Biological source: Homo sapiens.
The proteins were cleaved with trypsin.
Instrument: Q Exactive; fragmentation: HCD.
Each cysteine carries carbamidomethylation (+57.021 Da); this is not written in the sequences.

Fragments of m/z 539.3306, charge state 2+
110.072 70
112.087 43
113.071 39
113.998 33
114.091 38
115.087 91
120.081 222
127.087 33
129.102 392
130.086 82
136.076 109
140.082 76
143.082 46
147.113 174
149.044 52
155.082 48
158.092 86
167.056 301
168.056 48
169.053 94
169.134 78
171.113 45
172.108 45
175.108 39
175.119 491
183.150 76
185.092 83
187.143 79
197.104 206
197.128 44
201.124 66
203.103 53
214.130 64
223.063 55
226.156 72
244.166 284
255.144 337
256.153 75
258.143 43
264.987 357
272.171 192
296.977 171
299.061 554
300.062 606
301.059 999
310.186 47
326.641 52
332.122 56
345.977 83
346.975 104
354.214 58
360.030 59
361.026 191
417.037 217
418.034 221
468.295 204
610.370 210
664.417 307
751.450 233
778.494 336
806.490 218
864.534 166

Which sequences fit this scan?
1) GRLSPVPVPR: firm

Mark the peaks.
| m/z | ion |
|---|---|
| 112.087 | R-NH3 immonium |
| 158.092 | y1-NH3 |
| 175.119 | y1 |
| 197.104 | b2-NH3 |
| 214.130 | b2 |
| 255.144 | y2-NH3 |
| 256.153 | b5^2 |
| 272.171 | y2 |
| 310.186 | b3-NH3 |
| 354.214 | b7^2 |
| 468.295 | y4 |
| 610.370 | b6 |
| 664.417 | y6 |
| 751.450 | y7 |
| 778.494 | a8 |
| 806.490 | b8 |
| 864.534 | y8 |

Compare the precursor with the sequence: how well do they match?
The theoretical m/z is 539.3300, which gives an error of +1.1 ppm.

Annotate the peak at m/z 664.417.
The peak at m/z 664.417 is assigned to y6, which represents the last 6 residues (PVPVPR), charge 1+.

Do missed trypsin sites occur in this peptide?
Missed after R2; count 1.

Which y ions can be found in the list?
y1, y2, y4, y6, y7 and y8.